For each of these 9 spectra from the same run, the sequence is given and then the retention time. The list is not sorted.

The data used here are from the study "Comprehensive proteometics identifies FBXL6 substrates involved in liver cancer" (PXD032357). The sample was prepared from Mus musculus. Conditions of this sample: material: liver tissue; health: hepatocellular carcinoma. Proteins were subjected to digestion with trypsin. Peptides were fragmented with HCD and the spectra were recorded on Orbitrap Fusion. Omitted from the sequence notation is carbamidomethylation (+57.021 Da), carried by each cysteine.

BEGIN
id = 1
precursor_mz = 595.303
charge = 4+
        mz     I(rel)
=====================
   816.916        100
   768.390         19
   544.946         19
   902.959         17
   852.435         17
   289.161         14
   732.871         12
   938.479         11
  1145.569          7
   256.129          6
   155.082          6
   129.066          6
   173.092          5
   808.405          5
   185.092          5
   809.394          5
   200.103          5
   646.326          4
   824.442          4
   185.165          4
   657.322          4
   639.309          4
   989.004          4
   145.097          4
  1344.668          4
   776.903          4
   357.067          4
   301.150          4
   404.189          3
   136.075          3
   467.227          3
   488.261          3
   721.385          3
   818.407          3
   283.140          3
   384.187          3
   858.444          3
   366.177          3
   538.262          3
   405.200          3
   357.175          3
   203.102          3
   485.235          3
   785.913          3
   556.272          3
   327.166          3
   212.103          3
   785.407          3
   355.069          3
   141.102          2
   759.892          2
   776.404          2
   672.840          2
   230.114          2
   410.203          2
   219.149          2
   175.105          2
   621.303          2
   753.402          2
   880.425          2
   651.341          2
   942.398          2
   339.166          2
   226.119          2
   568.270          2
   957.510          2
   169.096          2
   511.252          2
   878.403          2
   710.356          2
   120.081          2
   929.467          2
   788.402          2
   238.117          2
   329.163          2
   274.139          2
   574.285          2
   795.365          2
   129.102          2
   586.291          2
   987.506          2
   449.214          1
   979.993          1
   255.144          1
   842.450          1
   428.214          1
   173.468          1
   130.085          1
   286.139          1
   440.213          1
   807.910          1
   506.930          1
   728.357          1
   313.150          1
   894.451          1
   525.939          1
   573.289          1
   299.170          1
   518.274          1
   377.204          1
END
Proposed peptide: AGATTTATAPAYRPPAAYK(+114.04)DNR
Reliability: very high
Ions assigned: 289.161 (y2), 404.189 (y3), 646.326 (y4), 809.394 (y5), 405.200 (y5(2+)), 880.425 (y6), 1145.569 (y9), 573.289 (y9(2+)), 651.341 (y10(2+)), 732.871 (y11(2+)), 768.390 (y12(2+)), 816.916 (y13(2+)), 544.946 (y13(3+)), 852.435 (y14(2+)), 902.959 (y15(2+)), 938.479 (y16(2+)), 989.004 (y17(2+)), 129.066 (b2), 200.103 (b3), 301.150 (b4), 574.285 (b7), 785.407 (b17(2+)), 467.227 (y7-H2O(2+)), 807.910 (y13-H2O(2+)), 808.405 (y13-NH3(2+)), 894.451 (y15-NH3(2+)), 929.467 (y16-H2O(2+)), 979.993 (y17-H2O(2+)), 283.140 (b4-H2O), 384.187 (b5-H2O), 485.235 (b6-H2O), 556.272 (b7-H2O), 657.322 (b8-H2O), 728.357 (b9-H2O), 776.404 (b17-H2O(2+)), 141.102 (int AP-CO), 145.097 (int AT-CO), 155.082 (int AT-H2O), 169.096 (int AP), 173.092 (int AT), 185.092 (int TT-H2O), 203.102 (int TT), 212.103 (int GAT-H2O), 230.114 (int GAT), 256.129 (int ATT-H2O), 274.139 (int ATT), 488.261 (int PAYR), 136.075 (imm Y), 776.903 (b17-H2O(2+) iso1), 785.913 (b17(2+) iso1)
Recorded at 11.3 min

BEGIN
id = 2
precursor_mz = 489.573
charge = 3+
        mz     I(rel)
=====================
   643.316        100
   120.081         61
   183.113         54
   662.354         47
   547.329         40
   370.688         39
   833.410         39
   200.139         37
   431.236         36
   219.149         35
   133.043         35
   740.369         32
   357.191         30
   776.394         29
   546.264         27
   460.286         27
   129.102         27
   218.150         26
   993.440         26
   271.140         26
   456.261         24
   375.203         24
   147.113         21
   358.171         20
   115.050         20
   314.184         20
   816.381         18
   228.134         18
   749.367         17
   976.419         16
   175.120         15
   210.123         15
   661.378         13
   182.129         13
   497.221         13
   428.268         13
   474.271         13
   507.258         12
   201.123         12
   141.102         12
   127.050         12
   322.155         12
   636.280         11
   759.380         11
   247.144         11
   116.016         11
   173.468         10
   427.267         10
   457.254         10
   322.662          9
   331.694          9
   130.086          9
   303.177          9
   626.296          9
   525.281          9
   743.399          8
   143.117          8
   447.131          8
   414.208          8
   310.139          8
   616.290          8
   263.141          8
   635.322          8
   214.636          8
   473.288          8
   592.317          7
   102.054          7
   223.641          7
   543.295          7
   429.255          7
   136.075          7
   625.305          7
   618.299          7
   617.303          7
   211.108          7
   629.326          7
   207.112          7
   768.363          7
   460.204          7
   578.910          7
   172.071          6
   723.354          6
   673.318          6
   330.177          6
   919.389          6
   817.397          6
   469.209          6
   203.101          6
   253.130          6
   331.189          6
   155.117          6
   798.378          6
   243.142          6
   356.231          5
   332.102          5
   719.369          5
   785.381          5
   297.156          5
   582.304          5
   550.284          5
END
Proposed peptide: QVFVCGNDSK(+114.04)AK
Reliability: very high
Ions assigned: 147.113 (y1), 218.150 (y2), 460.286 (y3), 547.329 (y4), 662.354 (y5), 776.394 (y6), 833.410 (y7), 993.440 (y8), 497.221 (y8(2+)), 228.134 (b2), 375.203 (b3), 474.271 (b4), 129.102 (y1-H2O), 130.086 (y1-NH3), 201.123 (y2-NH3), 816.381 (y7-NH3), 976.419 (y8-NH3), 210.123 (b2-H2O), 211.108 (b2-NH3), 357.191 (b3-H2O), 358.171 (b3-NH3), 456.261 (b4-H2O), 616.290 (b5-H2O), 673.318 (b6-H2O), 200.139 (a2), 332.102 (int CGN), 447.131 (int CGND), 120.081 (imm F), 133.043 (imm C(cam))
Recorded at 6.2 min

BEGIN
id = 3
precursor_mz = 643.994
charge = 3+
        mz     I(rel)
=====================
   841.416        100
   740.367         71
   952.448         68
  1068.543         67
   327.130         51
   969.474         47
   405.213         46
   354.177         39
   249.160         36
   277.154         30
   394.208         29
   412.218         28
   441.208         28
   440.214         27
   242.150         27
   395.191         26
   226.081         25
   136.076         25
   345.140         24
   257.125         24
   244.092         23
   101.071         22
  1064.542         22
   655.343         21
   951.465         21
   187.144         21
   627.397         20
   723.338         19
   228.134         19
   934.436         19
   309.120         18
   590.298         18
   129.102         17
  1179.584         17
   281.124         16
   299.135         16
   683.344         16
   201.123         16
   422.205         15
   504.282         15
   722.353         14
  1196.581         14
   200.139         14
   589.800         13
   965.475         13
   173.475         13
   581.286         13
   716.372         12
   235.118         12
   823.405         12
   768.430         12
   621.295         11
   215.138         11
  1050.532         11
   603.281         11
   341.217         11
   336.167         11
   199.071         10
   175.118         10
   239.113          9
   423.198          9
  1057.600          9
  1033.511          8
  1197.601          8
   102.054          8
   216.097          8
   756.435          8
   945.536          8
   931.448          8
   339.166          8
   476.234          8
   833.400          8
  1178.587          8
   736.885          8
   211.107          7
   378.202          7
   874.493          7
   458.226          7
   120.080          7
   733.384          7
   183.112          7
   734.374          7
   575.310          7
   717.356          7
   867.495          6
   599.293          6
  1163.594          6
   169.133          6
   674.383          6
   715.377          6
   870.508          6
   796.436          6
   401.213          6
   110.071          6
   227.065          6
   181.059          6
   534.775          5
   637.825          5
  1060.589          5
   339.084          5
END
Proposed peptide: ENTIYLQVQTGK(+114.04)SPHT
Reliability: very high
Ions assigned: 257.125 (y2), 354.177 (y3), 441.208 (y4), 683.344 (y5), 740.367 (y6), 841.416 (y7), 969.474 (y8), 1068.543 (y9), 534.775 (y9(2+)), 655.343 (y11(2+)), 736.885 (y12(2+)), 244.092 (b2), 345.140 (b3), 458.226 (b4), 734.374 (b6), 239.113 (y2-H2O), 336.167 (y3-H2O), 423.198 (y4-H2O), 722.353 (y6-H2O), 723.338 (y6-NH3), 823.405 (y7-H2O), 951.465 (y8-H2O), 952.448 (y8-NH3), 476.234 (y8-H2O(2+)), 1050.532 (y9-H2O), 1178.587 (y10-H2O), 1179.584 (y10-NH3), 589.800 (y10-H2O(2+)), 226.081 (b2-H2O), 227.065 (b2-NH3), 327.130 (b3-H2O), 440.214 (b4-H2O), 603.281 (b5-H2O), 102.054 (a1), 216.097 (a2), 187.144 (int TI-CO), 200.139 (int QV-CO), 215.138 (int TI), 228.134 (int QV), 235.118 (int PH), 242.150 (int LQ), 249.160 (int IY-CO), 277.154 (int IY), 341.217 (int LQV), 378.202 (int TIY), 401.213 (int TGK(+114.04)), 405.213 (int YLQ), 504.282 (int YLQV), 101.071 (imm Q), 110.071 (imm H), 136.076 (imm Y), 590.298 (y10-H2O(2+) iso1)
Recorded at 17.0 min

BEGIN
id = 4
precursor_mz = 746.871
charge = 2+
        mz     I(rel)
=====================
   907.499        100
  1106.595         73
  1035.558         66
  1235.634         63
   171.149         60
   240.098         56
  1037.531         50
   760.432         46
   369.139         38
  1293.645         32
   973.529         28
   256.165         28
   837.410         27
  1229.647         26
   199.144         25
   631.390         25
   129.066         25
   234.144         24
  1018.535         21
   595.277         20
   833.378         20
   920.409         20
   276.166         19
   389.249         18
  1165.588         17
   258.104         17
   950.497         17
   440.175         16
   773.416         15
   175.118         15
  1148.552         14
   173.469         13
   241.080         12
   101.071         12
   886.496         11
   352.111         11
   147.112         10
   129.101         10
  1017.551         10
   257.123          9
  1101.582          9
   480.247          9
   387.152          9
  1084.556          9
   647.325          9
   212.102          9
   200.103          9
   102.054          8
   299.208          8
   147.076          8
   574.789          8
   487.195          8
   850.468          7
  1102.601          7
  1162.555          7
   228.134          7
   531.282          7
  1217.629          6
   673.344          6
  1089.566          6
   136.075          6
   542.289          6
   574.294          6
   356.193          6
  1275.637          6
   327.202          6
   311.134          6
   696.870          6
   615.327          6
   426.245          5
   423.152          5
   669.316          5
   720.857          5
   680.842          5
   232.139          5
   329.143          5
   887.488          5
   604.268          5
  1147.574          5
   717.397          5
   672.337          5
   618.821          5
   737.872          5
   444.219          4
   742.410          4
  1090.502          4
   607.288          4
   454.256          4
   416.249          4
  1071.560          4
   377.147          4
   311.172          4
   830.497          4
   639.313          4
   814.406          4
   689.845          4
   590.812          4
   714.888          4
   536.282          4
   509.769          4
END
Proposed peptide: EQEAQFEK(+114.04)LTR
Reliability: very high
Ions assigned: 175.118 (y1), 276.166 (y2), 389.249 (y3), 631.390 (y4), 760.432 (y5), 907.499 (y6), 454.256 (y6(2+)), 1035.558 (y7), 1106.595 (y8), 1235.634 (y9), 258.104 (b2), 387.152 (b3), 742.410 (y5-H2O), 1017.551 (y7-H2O), 1018.535 (y7-NH3), 509.769 (y7-NH3(2+)), 1089.566 (y8-NH3), 1217.629 (y9-H2O), 673.344 (y10-H2O(2+)), 240.098 (b2-H2O), 241.080 (b2-NH3), 369.139 (b3-H2O), 440.175 (b4-H2O), 102.054 (a1), 737.872 (precursor-H2O(2+)), 200.103 (int AQ), 311.134 (int QEA-H2O), 329.143 (int QEA), 101.071 (imm Q)
Recorded at 12.3 min

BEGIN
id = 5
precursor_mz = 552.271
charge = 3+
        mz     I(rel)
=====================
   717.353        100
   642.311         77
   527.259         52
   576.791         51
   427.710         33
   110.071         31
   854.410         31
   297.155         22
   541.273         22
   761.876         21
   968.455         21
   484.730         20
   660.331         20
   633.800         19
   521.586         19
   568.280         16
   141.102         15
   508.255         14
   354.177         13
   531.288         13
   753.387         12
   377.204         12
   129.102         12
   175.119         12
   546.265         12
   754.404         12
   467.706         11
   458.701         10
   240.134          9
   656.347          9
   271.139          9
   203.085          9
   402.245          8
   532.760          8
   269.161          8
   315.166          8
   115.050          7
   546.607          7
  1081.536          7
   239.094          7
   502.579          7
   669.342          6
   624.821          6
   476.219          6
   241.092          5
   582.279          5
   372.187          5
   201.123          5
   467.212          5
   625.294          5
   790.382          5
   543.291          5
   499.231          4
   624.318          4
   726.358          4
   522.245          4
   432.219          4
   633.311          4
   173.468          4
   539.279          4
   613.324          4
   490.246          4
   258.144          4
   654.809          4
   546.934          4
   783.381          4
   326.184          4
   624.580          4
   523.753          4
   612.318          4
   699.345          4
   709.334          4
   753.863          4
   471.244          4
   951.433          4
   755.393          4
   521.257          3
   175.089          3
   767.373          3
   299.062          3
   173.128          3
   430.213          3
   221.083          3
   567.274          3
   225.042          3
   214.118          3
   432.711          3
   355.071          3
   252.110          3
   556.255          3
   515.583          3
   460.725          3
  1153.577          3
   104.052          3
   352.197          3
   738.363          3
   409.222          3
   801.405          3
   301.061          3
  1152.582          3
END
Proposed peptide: EK(+114.04)MALNHGEEQVR
Reliability: very high
Ions assigned: 175.119 (y1), 402.245 (y3), 531.288 (y4), 660.331 (y5), 717.353 (y6), 854.410 (y7), 427.710 (y7(2+)), 968.455 (y8), 484.730 (y8(2+)), 1081.536 (y9), 541.273 (y9(2+)), 1152.582 (y10), 576.791 (y10(2+)), 642.311 (y11(2+)), 372.187 (b2), 699.345 (y6-H2O), 951.433 (y8-NH3), 476.219 (y8-NH3(2+)), 532.760 (y9-NH3(2+)), 568.280 (y10-NH3(2+)), 633.311 (y11-H2O(2+)), 633.800 (y11-NH3(2+)), 354.177 (b2-H2O), 556.255 (b4-H2O), 669.342 (b5-H2O), 783.381 (b6-H2O), 460.725 (b7-H2O(2+)), 546.265 (precursor-H2O(3+)), 175.089 (int MA-CO), 203.085 (int MA), 252.110 (int NH), 430.213 (int MALN), 104.052 (imm M), 110.071 (imm H), 1153.577 (y10 iso1)
Recorded at 5.8 min

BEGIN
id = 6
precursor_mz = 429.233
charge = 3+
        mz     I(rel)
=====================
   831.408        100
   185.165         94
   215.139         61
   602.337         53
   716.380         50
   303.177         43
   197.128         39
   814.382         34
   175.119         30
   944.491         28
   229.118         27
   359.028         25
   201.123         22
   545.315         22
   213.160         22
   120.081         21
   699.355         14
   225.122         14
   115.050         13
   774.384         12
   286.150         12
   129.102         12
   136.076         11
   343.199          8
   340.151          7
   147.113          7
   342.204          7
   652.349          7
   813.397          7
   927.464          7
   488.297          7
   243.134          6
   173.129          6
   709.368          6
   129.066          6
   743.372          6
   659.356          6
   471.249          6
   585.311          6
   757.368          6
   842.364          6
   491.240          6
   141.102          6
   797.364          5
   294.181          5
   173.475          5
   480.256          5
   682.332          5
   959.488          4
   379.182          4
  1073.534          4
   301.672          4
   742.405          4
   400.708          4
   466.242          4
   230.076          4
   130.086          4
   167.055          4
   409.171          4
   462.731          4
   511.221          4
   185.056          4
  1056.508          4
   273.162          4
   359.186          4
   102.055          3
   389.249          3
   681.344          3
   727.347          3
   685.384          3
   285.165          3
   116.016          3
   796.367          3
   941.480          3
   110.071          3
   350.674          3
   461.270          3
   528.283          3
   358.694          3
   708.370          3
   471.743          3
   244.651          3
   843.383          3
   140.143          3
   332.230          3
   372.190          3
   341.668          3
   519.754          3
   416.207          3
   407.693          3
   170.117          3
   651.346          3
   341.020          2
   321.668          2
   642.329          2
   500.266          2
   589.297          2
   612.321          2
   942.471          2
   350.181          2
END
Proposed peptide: LVEIDNGK(+114.04)QR
Reliability: very high
Ions assigned: 175.119 (y1), 303.177 (y2), 545.315 (y3), 273.162 (y3(2+)), 602.337 (y4), 301.672 (y4(2+)), 716.380 (y5), 358.694 (y5(2+)), 831.408 (y6), 416.207 (y6(2+)), 944.491 (y7), 1073.534 (y8), 213.160 (b2), 342.204 (b3), 285.165 (y2-H2O), 286.150 (y2-NH3), 585.311 (y4-NH3), 699.355 (y5-NH3), 350.181 (y5-NH3(2+)), 813.397 (y6-H2O), 814.382 (y6-NH3), 407.693 (y6-NH3(2+)), 927.464 (y7-NH3), 1056.508 (y8-NH3), 185.165 (a2), 201.123 (int VE-CO), 215.139 (int EI-CO), 225.122 (int EI-H2O), 229.118 (int VE), 230.076 (int DN), 243.134 (int EI), 102.055 (imm E)
Recorded at 6.3 min

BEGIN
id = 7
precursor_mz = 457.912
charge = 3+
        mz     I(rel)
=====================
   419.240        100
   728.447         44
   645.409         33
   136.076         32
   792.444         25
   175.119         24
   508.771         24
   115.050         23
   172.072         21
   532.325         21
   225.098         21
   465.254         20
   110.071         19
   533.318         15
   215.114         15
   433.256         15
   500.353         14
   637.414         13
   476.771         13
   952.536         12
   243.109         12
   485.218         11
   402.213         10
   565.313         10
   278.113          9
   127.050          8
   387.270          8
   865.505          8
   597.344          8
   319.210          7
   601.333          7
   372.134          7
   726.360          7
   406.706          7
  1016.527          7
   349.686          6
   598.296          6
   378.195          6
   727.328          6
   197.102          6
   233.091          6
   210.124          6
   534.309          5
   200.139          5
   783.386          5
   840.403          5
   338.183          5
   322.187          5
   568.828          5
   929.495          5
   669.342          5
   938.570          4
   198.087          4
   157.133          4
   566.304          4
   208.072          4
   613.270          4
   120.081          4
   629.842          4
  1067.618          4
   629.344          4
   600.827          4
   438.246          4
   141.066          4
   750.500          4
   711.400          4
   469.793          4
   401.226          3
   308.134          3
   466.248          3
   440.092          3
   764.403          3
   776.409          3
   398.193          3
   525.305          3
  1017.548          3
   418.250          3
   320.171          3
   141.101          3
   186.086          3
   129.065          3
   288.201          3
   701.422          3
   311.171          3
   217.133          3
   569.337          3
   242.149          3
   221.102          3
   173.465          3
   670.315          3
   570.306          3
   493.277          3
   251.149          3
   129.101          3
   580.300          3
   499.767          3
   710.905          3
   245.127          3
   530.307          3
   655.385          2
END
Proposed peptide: GGGAISHM(+15.99)LLPFR
Reliability: very high
Ions assigned: 175.119 (y1), 322.187 (y2), 419.240 (y3), 210.124 (y3(2+)), 532.325 (y4), 645.409 (y5), 792.444 (y6), 929.495 (y7), 465.254 (y7(2+)), 1016.527 (y8), 508.771 (y8(2+)), 565.313 (y9(2+)), 600.827 (y10(2+)), 629.344 (y11(2+)), 115.050 (b2), 172.072 (b3), 243.109 (b4), 840.403 (b9), 401.226 (y3-H2O), 402.213 (y3-NH3), 728.447 (y6-CH4SO), 865.505 (y7-CH4SO), 433.256 (y7-CH4SO(2+)), 952.536 (y8-CH4SO), 476.771 (y8-CH4SO(2+)), 499.767 (y8-H2O(2+)), 568.828 (y10-CH4SO(2+)), 597.344 (y11-CH4SO(2+)), 225.098 (b4-H2O), 338.183 (b5-H2O), 776.409 (b9-CH4SO), 215.114 (a4), 129.065 (int GA), 186.086 (int GGA), 217.133 (int PF-CO), 242.149 (int GAI), 245.127 (int PF), 372.134 (int SHM(+15.99)), 485.218 (int ISHM(+15.99)), 110.071 (imm H), 120.081 (imm F), 629.842 (y11(2+) iso1)
Recorded at 24.8 min

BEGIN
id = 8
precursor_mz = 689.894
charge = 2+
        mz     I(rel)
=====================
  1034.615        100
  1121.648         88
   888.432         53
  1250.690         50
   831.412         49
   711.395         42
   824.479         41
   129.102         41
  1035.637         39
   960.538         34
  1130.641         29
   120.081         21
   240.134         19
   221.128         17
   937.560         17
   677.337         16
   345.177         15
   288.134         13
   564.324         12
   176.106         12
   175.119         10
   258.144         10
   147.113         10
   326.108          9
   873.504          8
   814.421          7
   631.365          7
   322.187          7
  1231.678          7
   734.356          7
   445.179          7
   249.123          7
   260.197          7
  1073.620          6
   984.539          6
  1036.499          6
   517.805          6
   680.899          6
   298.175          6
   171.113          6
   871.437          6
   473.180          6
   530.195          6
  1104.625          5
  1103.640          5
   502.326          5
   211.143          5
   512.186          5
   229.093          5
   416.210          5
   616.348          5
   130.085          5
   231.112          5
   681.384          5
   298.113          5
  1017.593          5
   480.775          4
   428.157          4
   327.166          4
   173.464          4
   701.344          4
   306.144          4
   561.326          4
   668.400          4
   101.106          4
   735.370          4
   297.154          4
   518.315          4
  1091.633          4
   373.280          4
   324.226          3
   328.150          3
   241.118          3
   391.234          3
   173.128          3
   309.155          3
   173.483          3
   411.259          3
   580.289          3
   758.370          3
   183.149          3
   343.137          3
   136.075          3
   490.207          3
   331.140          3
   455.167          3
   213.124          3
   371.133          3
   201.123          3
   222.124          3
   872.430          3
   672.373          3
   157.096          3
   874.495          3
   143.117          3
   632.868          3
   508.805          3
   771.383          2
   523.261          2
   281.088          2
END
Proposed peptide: KESPLLFK(+114.04)FR
Reliability: very high
Ions assigned: 175.119 (y1), 322.187 (y2), 564.324 (y3), 711.395 (y4), 824.479 (y5), 937.560 (y6), 1034.615 (y7), 517.805 (y7(2+)), 1121.648 (y8), 561.326 (y8(2+)), 1250.690 (y9), 258.144 (b2), 345.177 (b3), 668.400 (b6), 1017.593 (y7-NH3), 1103.640 (y8-H2O), 1104.625 (y8-NH3), 240.134 (b2-H2O), 241.118 (b2-NH3), 327.166 (b3-H2O), 328.150 (b3-NH3), 101.106 (a1), 681.384 (precursor-NH3(2+)), 183.149 (int PL-CO), 211.143 (int PL), 298.175 (int SPL), 324.226 (int PLL), 411.259 (int SPLL), 120.081 (imm F)
Another precursor seems to contribute: GGGGNFGPGPGSNFR (2+, m/z 689.32): 229.093 (b4), 343.137 (b5), 490.207 (b6), 523.261 (y4), 677.337 (y6), 734.356 (y7), 831.412 (y8), 888.432 (y9)
Recorded at 21.9 min

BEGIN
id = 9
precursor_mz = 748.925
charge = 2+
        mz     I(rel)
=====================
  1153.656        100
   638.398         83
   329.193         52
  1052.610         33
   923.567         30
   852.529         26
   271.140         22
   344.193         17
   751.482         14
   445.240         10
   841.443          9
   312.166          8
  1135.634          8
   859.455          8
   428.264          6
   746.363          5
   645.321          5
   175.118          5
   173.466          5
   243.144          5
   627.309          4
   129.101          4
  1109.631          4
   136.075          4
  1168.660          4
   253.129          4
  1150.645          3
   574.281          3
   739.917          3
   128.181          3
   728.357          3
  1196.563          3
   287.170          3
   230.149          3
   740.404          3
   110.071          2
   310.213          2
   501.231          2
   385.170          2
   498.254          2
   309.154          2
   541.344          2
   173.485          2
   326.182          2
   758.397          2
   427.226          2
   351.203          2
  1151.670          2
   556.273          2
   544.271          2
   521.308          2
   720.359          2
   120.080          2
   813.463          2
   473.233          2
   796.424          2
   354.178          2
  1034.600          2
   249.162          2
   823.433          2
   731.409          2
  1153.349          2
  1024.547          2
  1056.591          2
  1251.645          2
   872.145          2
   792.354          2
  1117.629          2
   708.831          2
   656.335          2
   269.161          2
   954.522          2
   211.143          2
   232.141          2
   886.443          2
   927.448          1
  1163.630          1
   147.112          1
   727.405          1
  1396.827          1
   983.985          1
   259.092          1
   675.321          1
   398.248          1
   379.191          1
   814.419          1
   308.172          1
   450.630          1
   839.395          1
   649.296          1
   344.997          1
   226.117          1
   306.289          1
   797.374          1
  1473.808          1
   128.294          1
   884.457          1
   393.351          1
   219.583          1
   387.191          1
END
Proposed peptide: TK(+114.04)TEATIPLVPGR
Reliability: very high
Ions assigned: 175.118 (y1), 232.141 (y2), 329.193 (y3), 428.264 (y4), 541.344 (y5), 638.398 (y6), 751.482 (y7), 852.529 (y8), 923.567 (y9), 1052.610 (y10), 1153.656 (y11), 344.193 (b2), 445.240 (b3), 574.281 (b4), 645.321 (b5), 746.363 (b6), 859.455 (b7), 1168.660 (b10), 312.166 (y3-NH3), 1034.600 (y10-H2O), 326.182 (b2-H2O), 427.226 (b3-H2O), 556.273 (b4-H2O), 627.309 (b5-H2O), 728.357 (b6-H2O), 841.443 (b7-H2O), 1150.645 (b10-H2O), 739.917 (precursor-H2O(2+)), 740.404 (precursor-NH3(2+)), 211.143 (int IP), 310.213 (int PLV), 473.233 (int K(+114.04)TE), 544.271 (int K(+114.04)TEA)
Recorded at 17.2 min